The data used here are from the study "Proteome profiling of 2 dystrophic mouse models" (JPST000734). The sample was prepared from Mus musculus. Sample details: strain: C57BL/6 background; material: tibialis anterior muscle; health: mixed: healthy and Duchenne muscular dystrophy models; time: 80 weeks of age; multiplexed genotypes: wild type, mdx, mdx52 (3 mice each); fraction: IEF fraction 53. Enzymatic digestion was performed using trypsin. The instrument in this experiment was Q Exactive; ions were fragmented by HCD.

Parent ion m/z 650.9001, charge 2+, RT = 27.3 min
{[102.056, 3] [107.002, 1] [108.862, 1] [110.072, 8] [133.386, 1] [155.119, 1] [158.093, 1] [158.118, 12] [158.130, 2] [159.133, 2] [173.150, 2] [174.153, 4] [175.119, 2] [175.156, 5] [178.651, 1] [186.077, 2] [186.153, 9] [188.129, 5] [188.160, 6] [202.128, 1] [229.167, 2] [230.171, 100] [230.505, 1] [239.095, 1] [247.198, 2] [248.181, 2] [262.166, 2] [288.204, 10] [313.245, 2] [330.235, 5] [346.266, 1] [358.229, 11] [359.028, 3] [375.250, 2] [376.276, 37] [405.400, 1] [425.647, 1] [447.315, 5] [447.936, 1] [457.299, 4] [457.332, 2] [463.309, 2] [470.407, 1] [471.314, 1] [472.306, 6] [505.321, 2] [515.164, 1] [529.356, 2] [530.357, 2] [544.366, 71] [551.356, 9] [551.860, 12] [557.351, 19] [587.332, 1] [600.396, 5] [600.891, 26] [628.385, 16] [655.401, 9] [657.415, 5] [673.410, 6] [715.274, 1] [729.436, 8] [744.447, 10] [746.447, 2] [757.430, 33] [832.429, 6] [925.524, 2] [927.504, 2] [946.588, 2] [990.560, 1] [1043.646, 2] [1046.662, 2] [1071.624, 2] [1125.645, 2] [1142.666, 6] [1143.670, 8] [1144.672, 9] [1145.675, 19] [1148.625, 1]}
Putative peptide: (tmt)-VK(succ)AEPAK(tmt) 0.90
PTMs: a TMT 6/10/11-plex tag on the N-terminus, succinylation on K2 and a TMT 6/10/11-plex tag on K7 | Formula: C53[13C]8H103N11[15N]2O17 | Calculated monoisotopic mass: 1299.7804 Da | Precursor mass error: +4.0 ppm | Explained intensity: 56% | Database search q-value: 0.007 | Organism: Mus musculus | Residues the ladder does not order: V1-K2
Peak identities: E immonium = 102.056, tag ion = 230.171, y1 = 376.276, y2 = 447.315, a2 = 529.356, y3 = 544.366, b2 = 557.351, a3 = 600.396, b3 = 628.385, y4-H2O = 655.401, y4 = 673.410, a4 = 729.436, y5 = 744.447, b4 = 757.430, b6 = 925.524